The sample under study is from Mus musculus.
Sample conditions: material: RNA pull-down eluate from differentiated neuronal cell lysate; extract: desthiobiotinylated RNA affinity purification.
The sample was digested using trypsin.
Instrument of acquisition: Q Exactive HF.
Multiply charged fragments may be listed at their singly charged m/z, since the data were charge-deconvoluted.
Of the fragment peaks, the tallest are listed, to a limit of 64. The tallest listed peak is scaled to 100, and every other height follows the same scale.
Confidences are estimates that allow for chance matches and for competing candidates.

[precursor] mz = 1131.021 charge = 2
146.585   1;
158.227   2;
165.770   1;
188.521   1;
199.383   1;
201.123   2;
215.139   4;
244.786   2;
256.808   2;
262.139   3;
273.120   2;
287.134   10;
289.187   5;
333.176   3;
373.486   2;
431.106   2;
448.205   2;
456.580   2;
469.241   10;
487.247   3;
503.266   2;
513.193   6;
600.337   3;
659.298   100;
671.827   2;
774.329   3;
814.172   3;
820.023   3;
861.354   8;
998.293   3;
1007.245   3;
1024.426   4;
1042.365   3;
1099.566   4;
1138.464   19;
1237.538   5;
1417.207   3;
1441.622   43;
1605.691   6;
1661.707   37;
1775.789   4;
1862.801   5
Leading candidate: ITGQSLGYGFVNYSDPNDADK
ID confidence: confident
Modified residues: none | Chemical formula: C99H145N25O36 | Matched intensity: 82% | From protein: ELAV-like protein 3 (Elavl3, Q60900) | Protein positions: 75-95 | Protein's organism: Mus musculus | Precursor neutral mass: 2260.027 Da | Stretches of unproven order: I1-T2, G3-S5, G7-Y8, G9-F10, P16-N17, D20-K21
Assigned peaks: internal-SL at 201.123 | b2 at 215.139 | y2 at 262.139 | internal-GQS at 273.120 | internal-TGQ at 287.134 | y3 at 333.176 | y4 at 448.205 | b5-H2O at 469.241 | b5 at 487.247 | internal-PNDAD at 513.193 | b6 at 600.337 | y6 at 659.298 | y7 at 774.329 | y8 at 861.354 | y9 at 1024.426 | y10 at 1138.464 | y11 at 1237.538 | y13 at 1441.622 | y15 at 1661.707